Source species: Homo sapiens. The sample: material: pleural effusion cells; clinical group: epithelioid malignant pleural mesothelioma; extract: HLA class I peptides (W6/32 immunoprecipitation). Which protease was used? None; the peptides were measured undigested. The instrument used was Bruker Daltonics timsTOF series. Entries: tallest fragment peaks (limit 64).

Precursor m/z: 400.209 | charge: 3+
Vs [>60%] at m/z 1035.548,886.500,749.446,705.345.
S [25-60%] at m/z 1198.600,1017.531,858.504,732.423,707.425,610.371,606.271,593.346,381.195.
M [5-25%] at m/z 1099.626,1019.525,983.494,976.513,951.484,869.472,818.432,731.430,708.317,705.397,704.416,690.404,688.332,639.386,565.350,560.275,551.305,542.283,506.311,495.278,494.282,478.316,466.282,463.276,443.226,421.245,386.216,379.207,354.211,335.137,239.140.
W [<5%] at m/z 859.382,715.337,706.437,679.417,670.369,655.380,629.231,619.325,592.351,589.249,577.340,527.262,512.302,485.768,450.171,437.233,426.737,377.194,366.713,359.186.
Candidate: RSHLVRHMY - 99%
Elemental formula: C52H83N19O12S
Calculated monoisotopic mass: 1197.6189 Da
Share of listed intensity explained: 62%
Backbone bonds with an ion: 6 of 8
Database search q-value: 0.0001
Protein match: Zinc finger protein 319 (ZNF319, Q9P2F9)
Precursor neutral mass: 1197.605 Da
Order taken from the database: R1-H3
Ion assignments: b6-NH3++ 366.713, b3 381.195, y3 450.171, a4 466.282, b4 494.282, b4 M+1 495.278, int HLVR 506.311, a5 565.350, y4-NH3 589.249, b5 593.346, y4 606.271, y5-NH3 688.332, y5 705.345, b6-H2O 731.430, b6-NH3 732.423, b6 749.446, y6 818.432, a7 858.504, b7-NH3 869.472, b7 886.500, b8 1017.531, prec 1198.600